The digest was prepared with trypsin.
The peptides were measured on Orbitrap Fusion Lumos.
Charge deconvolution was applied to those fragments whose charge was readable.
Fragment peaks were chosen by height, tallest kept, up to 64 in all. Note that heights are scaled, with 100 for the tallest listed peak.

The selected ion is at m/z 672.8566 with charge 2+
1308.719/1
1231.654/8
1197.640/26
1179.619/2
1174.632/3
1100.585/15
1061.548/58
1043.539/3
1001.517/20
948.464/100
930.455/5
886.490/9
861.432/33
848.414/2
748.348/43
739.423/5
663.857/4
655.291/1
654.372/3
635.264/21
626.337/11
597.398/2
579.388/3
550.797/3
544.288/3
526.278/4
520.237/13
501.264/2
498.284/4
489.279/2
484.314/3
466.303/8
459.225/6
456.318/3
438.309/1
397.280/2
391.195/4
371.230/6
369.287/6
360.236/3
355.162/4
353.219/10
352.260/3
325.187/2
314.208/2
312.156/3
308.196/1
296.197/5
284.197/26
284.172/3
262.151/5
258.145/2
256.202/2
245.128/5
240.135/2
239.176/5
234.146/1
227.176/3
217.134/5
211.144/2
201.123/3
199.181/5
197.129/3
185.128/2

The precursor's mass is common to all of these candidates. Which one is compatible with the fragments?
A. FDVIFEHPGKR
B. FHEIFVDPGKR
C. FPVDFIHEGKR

Answer C: FPVDFIHEGKR.

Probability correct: 99%
Interpreted peaks: 217.134 is a2; 245.128 is b2; 312.156 is internal PVD; 360.236 is y3; 459.225 is b4; 489.279 is y4; 501.264 is y8++; 550.797 is y9++; 626.337 is y5; 663.857 is precursor-H2O++; 739.423 is y6; 886.490 is y7; 1001.517 is y8; 1100.585 is y9; 1179.619 is y10-H2O; 1197.640 is y10